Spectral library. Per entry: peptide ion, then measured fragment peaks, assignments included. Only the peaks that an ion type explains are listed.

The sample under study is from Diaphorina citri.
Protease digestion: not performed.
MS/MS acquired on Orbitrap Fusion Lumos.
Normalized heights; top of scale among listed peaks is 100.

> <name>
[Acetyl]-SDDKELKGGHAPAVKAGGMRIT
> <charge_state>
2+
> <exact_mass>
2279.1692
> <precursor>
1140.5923
[227.064, 4] (b2-H2O) | [244.128, 8] (int(DK)) |
[360.100, 4] (b3) | [371.227, 7] (int(KEL)) |
[389.250, 4] (y3) | [470.184, 8] (b4-H2O) |
[488.193, 8] (b4) | [577.315, 4] (y5) |
[589.249, 5] (a5) | [599.231, 24] (b5-H2O) |
[617.240, 57] (b5) | [634.335, 19] (y6) |
[702.332, 9] (a6) | [705.369, 21] (y7) |
[730.325, 38] (b6) | [775.934, 8] (y16^2+) |
[776.438, 11] (y16^2+ iso1) | [832.479, 12] (y17^2+) |
[832.977, 16] (y17^2+ iso1) | [833.469, 34] (y8) |
[858.421, 16] (b7) | [897.000, 10] (y18^2+) |
[915.440, 11] (b8) | [932.535, 8] (y9) |
[961.043, 43] (y19^2+) | [961.544, 70] (y19^2+ iso1) |
[972.457, 10] (b9) | [1003.562, 6] (y10) |
[1009.548, 4] (y20-H2O^2+) | [1018.556, 25] (y20^2+) |
[1019.056, 47] (y20^2+ iso1) | [1024.516, 7] (b20^2+) |
[1025.025, 17] (b20^2+ iso1) | [1067.061, 6] (y21-H2O^2+) |
[1067.561, 17] (y21-NH3^2+) | [1081.057, 7] (b21^2+) |
[1083.596, 8] (y11-NH3) | [1091.515, 4] (b10-H2O) |
[1100.622, 100] (y11) | [1109.526, 25] (b10) |
[1131.598, 34] (p-H2O^2+) | [1132.088, 78] (p-NH3^2+) |
[1154.621, 4] (y12-NH3) | [1162.557, 6] (b11-H2O) |
[1171.660, 47] (y12) | [1180.556, 55] (b11) |
[1308.715, 22] (y13) | [1365.737, 22] (y14) |
[1405.747, 4] (y15-NH3) | [1422.762, 81] (y15) |
[1447.716, 7] (b14) | [1550.859, 24] (y16) |
[1551.850, 28] (y16 iso1) | [1575.807, 5] (b15) |
[1576.805, 8] (b15 iso1) | [1663.931, 11] (y17) |
[1664.943, 15] (y17 iso1)
Conf.: 99%

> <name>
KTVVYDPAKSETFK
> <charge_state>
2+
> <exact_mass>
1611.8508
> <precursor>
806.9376
[101.107, 8] (a1) | [120.080, 7] (immonium F) |
[129.102, 100] (y1-H2O) | [130.086, 7] (y1-NH3) |
[136.075, 12] (immonium Y) | [147.112, 11] (y1) |
[212.139, 13] (b2-H2O) | [213.123, 66] (b2-NH3) |
[230.149, 15] (b2) | [294.180, 13] (y2) |
[297.191, 12] (int(PAK)) | [300.191, 8] (int(TVV)) |
[311.207, 6] (b3-H2O) | [329.218, 14] (b3) |
[395.228, 10] (y3) | [400.293, 13] (a4) |
[410.273, 6] (b4-H2O) | [428.287, 13] (b4) |
[513.264, 6] (int(PAKSE)) | [524.266, 6] (y4) |
[591.345, 6] (b5) | [593.292, 18] (y10^2+) |
[611.301, 18] (y5) | [614.315, 8] (int(PAKSET)) |
[688.368, 6] (b6-H2O) | [692.362, 9] (y12^2+) |
[706.376, 26] (b6) | [733.880, 8] (b13^2+) |
[739.396, 12] (y6) | [742.889, 6] (y13^2+) |
[797.919, 8] (p-H2O^2+) | [798.430, 14] (p-NH3^2+) |
[889.474, 12] (y8-H2O) | [907.487, 96] (y8) |
[1022.515, 24] (y9) | [1185.574, 34] (y10) |
[1284.637, 22] (y11) | [1285.640, 24] (y11 iso1) |
[1383.700, 13] (y12) | [1484.764, 7] (y13) |
[1485.774, 8] (y13 iso1)
Conf.: 99%

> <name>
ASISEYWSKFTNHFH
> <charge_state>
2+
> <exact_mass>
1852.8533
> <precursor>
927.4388
[110.072, 57] (immonium H) | [120.081, 23] (immonium F) |
[136.076, 14] (immonium Y) | [156.077, 100] (y1) |
[159.077, 10] (b2) | [159.092, 9] (immonium W) |
[173.129, 6] (int(SI-CO)) | [201.124, 14] (int(SI)) |
[217.083, 11] (int(SE)) | [254.150, 35] (b3-H2O) |
[272.161, 11] (b3) | [285.135, 27] (y2-H2O) |
[303.146, 53] (y2) | [341.183, 17] (b4-H2O) |
[350.151, 8] (int(YW)) | [353.157, 7] (int(TNH)) |
[359.195, 14] (b4) | [380.147, 19] (int(SEY)) |
[440.204, 24] (y3) | [470.226, 22] (b5-H2O) |
[488.236, 12] (b5) | [500.225, 13] (int(FTNH)) |
[554.246, 16] (y4) | [602.286, 9] (y9^2+) |
[623.308, 8] (a6) | [633.288, 13] (b6-H2O) |
[651.298, 10] (b6) | [655.296, 27] (y5) |
[683.818, 17] (y10^2+) | [748.339, 9] (y11^2+) |
[776.370, 19] (b13^2+) | [791.859, 21] (y12^2+) |
[802.363, 41] (y6) | [819.375, 6] (b7-H2O) |
[837.374, 8] (b7) | [848.401, 9] (y13^2+) |
[849.907, 9] (b14^2+) | [891.918, 7] (y14^2+) |
[918.433, 17] (p-H2O^2+) | [918.928, 24] (p-NH3^2+) |
[930.460, 26] (y7) | [999.481, 8] (y8-H2O) |
[1000.475, 13] (y8-NH3) | [1017.492, 70] (y8) |
[1181.563, 6] (b10-H2O) | [1185.553, 7] (y9-H2O) |
[1186.550, 14] (y9-NH3) | [1199.576, 10] (b10) |
[1203.571, 62] (y9) | [1300.617, 7] (b11) |
[1349.620, 7] (y10-NH3) | [1366.633, 35] (y10) |
[1414.665, 18] (b12) | [1495.681, 11] (y11) |
[1523.724, 6] (a13) | [1551.728, 12] (b13) |
[1565.669, 7] (y12-NH3) | [1582.706, 17] (y12) |
[1698.791, 13] (b14)
Conf.: 99%

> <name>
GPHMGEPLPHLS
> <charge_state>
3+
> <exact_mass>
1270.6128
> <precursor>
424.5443
[102.055, 15] (immonium E) | [104.053, 19] (immonium M) |
[110.071, 49] (immonium H) | [127.086, 7] (a2) |
[155.082, 10] (b2) | [201.123, 12] (y2-H2O) |
[274.130, 20] (b3-H2O) | [292.139, 23] (b3) |
[305.124, 6] (b6^2+) | [332.196, 9] (y6^2+) |
[348.203, 33] (int(LPH)) | [353.652, 71] (b7^2+) |
[356.192, 39] (y3) | [435.233, 10] (y4-H2O) |
[445.256, 16] (int(PLPH)) | [453.245, 100] (y4) |
[455.170, 6] (int(HMGE)) | [480.201, 14] (b5) |
[552.226, 7] (int(PHMGE)) | [566.329, 9] (y5) |
[581.247, 10] (a6) | [591.236, 13] (b6-H2O) |
[609.244, 63] (b6) | [663.378, 9] (y6) |
[706.295, 8] (b7)
Conf.: 99%